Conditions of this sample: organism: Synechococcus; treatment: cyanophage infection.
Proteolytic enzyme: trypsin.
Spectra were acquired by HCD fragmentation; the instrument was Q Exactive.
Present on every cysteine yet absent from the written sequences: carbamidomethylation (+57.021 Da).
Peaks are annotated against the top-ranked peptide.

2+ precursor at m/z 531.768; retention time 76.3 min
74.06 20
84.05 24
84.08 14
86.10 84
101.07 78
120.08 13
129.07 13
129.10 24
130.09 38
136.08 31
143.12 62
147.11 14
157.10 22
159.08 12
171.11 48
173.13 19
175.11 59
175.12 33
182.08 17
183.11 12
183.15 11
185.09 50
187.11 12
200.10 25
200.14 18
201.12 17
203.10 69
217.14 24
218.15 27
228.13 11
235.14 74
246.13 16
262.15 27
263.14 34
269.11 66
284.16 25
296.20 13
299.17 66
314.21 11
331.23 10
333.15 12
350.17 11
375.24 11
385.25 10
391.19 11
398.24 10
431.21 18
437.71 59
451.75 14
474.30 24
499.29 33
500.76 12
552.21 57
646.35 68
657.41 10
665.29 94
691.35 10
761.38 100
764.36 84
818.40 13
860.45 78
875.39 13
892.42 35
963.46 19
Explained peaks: no ion series assigned
Putative IDs: unassigned
Precursor neutral mass: 1061.521 Da